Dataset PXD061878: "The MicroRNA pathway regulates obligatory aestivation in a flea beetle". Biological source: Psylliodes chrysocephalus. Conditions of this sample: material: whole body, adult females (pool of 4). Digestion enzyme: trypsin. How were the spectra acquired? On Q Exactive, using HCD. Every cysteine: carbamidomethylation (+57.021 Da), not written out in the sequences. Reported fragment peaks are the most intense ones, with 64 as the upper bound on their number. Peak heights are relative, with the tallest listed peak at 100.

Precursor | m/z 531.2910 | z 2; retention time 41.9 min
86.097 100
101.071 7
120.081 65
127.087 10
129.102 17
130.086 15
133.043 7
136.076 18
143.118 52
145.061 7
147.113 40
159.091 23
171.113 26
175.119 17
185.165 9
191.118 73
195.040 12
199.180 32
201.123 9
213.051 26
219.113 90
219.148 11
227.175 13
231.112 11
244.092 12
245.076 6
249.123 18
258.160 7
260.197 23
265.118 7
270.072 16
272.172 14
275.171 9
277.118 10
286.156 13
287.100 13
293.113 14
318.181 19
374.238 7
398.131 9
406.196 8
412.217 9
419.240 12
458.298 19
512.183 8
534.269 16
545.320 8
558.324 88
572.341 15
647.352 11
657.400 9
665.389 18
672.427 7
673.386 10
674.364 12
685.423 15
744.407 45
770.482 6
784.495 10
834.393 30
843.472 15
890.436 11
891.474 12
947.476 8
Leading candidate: AFVWPSVQK, probability 0.99
Molecular formula: C52H76N12O12
Precursor error: -2.9 ppm
Matched intensity: 41%
Bond coverage: 6 of 8
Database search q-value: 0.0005
Organism: Psylliodes chrysocephalus
Observed mass: 1060.567 Da
Peak labels: 101.071 = imm Q, 120.081 = imm F, 129.102 = y1-18, 130.086 = y1-17, 147.113 = y1, 159.091 = imm W, 191.118 = a2, 219.113 = b2, 275.171 = y2, 318.181 = b3, 374.238 = y3, 412.217 = int(PSVQ), 558.324 = y5, 744.407 = y6, 843.472 = y7